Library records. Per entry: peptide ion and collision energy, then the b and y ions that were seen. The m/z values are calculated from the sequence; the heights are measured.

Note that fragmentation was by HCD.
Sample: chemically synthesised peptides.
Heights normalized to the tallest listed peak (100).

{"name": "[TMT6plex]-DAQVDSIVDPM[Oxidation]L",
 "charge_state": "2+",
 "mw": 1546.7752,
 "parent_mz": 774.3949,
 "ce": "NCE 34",
 "moz": [279.137, 345.197, 376.190, 416.234, 491.217, 544.293, 643.361, 758.388, 845.420, 958.504, 1057.573, 1172.600],
 "ab": [25, 14, 100, 9, 9, 31, 17, 34, 38, 28, 21, 49],
 "ann": ["y2", "b1", "y3", "b2", "y4", "b3", "b4", "b5", "b6", "b7", "b8", "b9"]}

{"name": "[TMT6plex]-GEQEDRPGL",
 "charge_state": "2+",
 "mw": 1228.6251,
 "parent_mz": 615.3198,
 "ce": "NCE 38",
 "moz": [132.102, 286.176, 287.192, 416.234, 442.277, 472.228, 472.735, 544.293, 549.773, 557.304, 673.335, 788.362, 814.405, 943.448, 944.464],
 "ab": [2, 61, 11, 21, 64, 3, 100, 21, 7, 33, 30, 60, 11, 5, 2],
 "ann": ["y1", "y3", "b1", "b2", "y4", "y8^2", "b6^2", "b3", "b8^2", "y5", "b4", "b5", "y7", "y8", "b6"]}

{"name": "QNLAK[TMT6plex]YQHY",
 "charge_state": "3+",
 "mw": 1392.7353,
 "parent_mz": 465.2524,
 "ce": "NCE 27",
 "moz": [182.081, 243.109, 319.140, 356.193, 447.199, 484.264, 519.782, 576.324, 610.262, 633.346],
 "ab": [19, 11, 69, 4, 9, 69, 100, 59, 49, 24],
 "ann": ["y1", "b2", "y2", "b3", "y3", "y5^2", "y6^2", "y7^2", "y4", "y8^2"]}

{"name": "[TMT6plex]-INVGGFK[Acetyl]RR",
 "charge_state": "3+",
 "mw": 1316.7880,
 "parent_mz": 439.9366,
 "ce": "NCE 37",
 "moz": [175.119, 324.701, 343.254, 381.722, 431.256, 457.297, 488.278, 556.366, 572.345, 613.387, 670.409, 762.437],
 "ab": [29, 3, 23, 4, 3, 100, 14, 10, 8, 8, 13, 3],
 "ann": ["y1", "y4^2", "b1", "y6^2", "y7^2", "b2", "y8^2", "b3", "b8^2", "b4", "b5", "y6"]}

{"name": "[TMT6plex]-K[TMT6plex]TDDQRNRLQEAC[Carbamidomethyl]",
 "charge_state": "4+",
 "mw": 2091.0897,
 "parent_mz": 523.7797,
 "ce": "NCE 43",
 "moz": [179.048, 250.086, 294.218, 344.742, 401.568, 402.255, 439.582, 459.768, 491.616, 529.311, 571.997, 587.791, 615.011, 645.304, 776.372, 803.503, 890.415, 918.530],
 "ab": [47, 11, 4, 2, 2, 29, 2, 100, 1, 8, 1, 47, 1, 3, 1, 1, 4, 3],
 "ann": ["y1", "y2", "b1^2", "b2^2", "b6^3", "b3^2", "b7^3", "b4^2", "b8^3", "b9^3", "b10^3", "y9^2", "b11^3", "y10^2", "y6", "b3", "y7", "b4"]}